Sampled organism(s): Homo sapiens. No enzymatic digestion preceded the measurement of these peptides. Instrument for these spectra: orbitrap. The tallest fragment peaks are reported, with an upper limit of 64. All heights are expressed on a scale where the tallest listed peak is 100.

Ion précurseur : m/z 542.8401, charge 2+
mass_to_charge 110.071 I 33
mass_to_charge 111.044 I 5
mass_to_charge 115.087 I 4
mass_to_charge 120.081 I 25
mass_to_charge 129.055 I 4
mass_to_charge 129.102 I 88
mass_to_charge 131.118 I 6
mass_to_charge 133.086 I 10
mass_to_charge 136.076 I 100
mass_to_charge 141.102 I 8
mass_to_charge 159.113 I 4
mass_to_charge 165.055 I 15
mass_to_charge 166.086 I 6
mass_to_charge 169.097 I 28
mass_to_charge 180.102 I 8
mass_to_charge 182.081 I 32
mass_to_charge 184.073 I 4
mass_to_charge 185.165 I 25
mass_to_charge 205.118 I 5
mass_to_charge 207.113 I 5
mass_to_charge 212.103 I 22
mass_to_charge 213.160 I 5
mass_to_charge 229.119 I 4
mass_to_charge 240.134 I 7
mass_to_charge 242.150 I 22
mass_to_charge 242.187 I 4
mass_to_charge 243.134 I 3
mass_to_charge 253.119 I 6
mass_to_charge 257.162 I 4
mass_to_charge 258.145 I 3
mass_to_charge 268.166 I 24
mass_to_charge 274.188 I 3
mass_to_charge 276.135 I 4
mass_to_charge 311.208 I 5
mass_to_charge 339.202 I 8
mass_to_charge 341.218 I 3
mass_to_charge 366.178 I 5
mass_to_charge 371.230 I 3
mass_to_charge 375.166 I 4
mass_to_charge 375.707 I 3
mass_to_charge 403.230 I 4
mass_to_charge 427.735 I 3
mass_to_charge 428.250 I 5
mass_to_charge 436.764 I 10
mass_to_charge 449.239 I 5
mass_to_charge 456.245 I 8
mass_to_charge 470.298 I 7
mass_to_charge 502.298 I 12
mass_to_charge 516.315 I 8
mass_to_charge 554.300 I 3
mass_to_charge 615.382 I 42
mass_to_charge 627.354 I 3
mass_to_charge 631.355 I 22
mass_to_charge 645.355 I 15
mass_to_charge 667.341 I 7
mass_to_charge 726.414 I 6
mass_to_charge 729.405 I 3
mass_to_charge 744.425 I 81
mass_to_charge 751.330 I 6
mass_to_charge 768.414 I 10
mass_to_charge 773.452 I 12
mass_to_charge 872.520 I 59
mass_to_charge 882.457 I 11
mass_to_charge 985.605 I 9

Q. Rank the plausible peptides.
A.
- VLKEIVERV	99%

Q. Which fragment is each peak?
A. 185.165: a2, 213.160: b2, 257.162: y2-NH3, 274.188: y2, 371.230: int. LKE, 403.230: y3, 428.250: y7-NH3++, 436.764: y7++, 470.298: b4, 502.298: y4, 615.382: y5, 726.414: y6-H2O, 744.425: y6, 872.520: y7, 985.605: y8

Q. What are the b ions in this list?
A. b2 and b4.

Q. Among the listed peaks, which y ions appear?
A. y2, y3, y4, y5, y6, y7 and y8.

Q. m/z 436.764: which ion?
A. The peak at m/z 436.764 is y7++: the last 7 residues (KEIVERV), charge 2+.

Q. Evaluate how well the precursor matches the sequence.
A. Theoretical m/z 542.8399; mass error +0.4 ppm.